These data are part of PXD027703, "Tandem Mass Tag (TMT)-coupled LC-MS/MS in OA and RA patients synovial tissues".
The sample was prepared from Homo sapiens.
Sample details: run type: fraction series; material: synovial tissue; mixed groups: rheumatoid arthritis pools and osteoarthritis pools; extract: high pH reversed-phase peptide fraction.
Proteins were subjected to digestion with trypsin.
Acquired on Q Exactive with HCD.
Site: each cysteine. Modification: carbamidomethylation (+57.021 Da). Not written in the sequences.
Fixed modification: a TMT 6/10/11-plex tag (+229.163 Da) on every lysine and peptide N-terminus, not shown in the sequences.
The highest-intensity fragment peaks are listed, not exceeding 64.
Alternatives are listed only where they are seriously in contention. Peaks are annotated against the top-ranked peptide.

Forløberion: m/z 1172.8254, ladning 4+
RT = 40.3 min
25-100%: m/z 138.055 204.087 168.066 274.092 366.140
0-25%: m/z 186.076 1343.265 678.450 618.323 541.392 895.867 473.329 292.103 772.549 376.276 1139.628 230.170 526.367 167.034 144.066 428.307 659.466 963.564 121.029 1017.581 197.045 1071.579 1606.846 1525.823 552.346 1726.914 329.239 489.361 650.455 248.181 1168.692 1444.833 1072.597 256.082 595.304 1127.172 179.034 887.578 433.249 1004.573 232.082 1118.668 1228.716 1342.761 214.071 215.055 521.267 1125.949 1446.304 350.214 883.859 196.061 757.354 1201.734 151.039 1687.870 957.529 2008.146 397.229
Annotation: [(138.055, "oxonium HexNAc fragment"), (144.066, "oxonium HexNAc fragment"), (168.066, "oxonium HexNAc-2H2O"), (186.076, "oxonium HexNAc-H2O"), (204.087, "oxonium HexNAc"), (230.170, "intact tag"), (274.092, "oxonium NeuAc-H2O"), (292.103, "oxonium NeuAc"), (329.239, "b1"), (366.140, "oxonium HexHexNAc"), (376.276, "y1"), (428.307, "b2"), (489.361, "y2"), (541.392, "b3"), (650.455, "a4"), (659.466, "y4"), (678.450, "b4"), (772.549, "y5"), (887.578, "y6"), (1127.172, "Y0^2"), (1201.734, "y9"), (1228.716, "Y1^2")]
Possible sequences:
#1 VVLHPNYSQVDIGLIK with an N-glycan of about 2434 Da, composition not settled, taking the precursor as the M+1 isotope peak, probability 90%